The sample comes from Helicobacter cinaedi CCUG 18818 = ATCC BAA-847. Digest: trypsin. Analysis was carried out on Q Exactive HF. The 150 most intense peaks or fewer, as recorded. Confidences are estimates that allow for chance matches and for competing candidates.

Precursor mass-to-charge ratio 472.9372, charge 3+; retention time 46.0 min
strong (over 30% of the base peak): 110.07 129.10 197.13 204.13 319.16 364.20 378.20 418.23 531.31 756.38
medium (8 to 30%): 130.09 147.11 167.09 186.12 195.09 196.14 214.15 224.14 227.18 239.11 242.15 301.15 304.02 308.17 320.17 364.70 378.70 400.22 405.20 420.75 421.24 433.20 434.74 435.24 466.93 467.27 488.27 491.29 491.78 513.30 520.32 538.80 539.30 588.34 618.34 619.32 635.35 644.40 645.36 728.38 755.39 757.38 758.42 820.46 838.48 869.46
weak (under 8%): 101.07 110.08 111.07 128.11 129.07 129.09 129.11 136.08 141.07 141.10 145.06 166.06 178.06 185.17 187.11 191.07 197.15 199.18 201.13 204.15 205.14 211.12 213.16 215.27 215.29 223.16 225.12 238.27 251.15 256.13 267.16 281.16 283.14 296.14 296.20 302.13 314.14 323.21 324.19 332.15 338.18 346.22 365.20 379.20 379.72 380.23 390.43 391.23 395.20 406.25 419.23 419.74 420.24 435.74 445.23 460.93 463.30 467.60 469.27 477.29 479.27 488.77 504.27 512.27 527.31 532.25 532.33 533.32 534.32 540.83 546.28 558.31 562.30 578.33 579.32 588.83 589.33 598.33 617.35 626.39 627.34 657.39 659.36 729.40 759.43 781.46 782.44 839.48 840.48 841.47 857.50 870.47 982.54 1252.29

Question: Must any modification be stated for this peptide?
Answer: Yes, as follows: deamidation on N11.

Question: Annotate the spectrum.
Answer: 147.11: y(1) +K; 204.13: y(2) +G; 319.16: y(3) +N[+0.9840]; 418.23: y(4) +V; 531.31: y(5) +L; 644.40: y(6) +I; 781.46: y(7) +H; 391.23: y(7)^2+; 838.48: y(8) +G; 419.74: y(8)^2+; 488.27: y(9)^2+ +H; 538.80: y(10)^2+ +T; 588.34: y(11)^2+ +V; 242.15: b(2) +QL; 579.32: b(5) +VTH; 129.10: y(1)-H2O; 130.09: y(1)-NH3; 186.12: y(2)-H2O; 187.11: y(2)-NH3; 301.15: y(3)-H2O; 302.13: y(3)-NH3; 400.22: y(4)-H2O; 224.14: b(2)-H2O; 225.12: b(2)-NH3; 323.21: b(3)-H2O; 324.19: b(3)-NH3; 562.30: b(5)-NH3; 281.16: b(5)-H2O^2+; 618.34: b(6)-H2O; 619.32: b(6)-NH3; 755.39: b(7)-H2O; 756.38: b(7)-NH3; 378.20: b(7)-H2O^2+; 378.70: b(7)-NH3^2+; 869.46: b(8)-NH3; 434.74: b(8)-H2O^2+; 982.54: b(9)-NH3; 491.29: b(9)-H2O^2+; 491.78: b(9)-NH3^2+; 540.83: b(10)-H2O^2+; 598.33: b(11)-H2O^2+; 627.34: b(12)-NH3^2+; 101.07: a(1); 214.15: a(2); 466.93: precursor-H2O^3+; 167.09: int. HG-CO; 185.17: int. LV-CO; 195.09: int. HG; 199.18: int. IL-CO; 201.13: int. VT; 211.12: int. TH-CO; 213.16: int. LV; 223.16: int. HI-CO; 227.18: int. IL; 239.11: int. TH; 251.15: int. HI; 296.14: int. THG; 308.17: int. GHI; 332.15: int. HGH; 338.18: int. VTH; 395.20: int. VTHG; 433.20: int. THGH; 445.23: int. HGHI; 463.30: int. HILV; 110.07: imm. H; 111.07: imm. H 13C; 205.14: y(2) 13C; 320.17: y(3) 13C; 379.20: b(7)-NH3^2+ 13C; 419.23: y(4) 13C; 420.24: y(8)^2+ 13C; 435.24: b(8)-H2O^2+ 13C; 435.74: b(8)-H2O^2+ 13C2; 467.27: precursor-H2O^3+ 13C; 467.60: precursor-H2O^3+ 13C2; 488.77: y(9)^2+ 13C; 539.30: y(10)^2+ 13C; 757.38: b(7)-NH3 13C; 839.48: y(8) 13C; 840.48: y(8) 13C2; 870.47: b(8)-NH3 13C

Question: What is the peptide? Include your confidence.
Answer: QLVTHGHILVN[+0.9840]GK
Estimated confidence: confident, 99%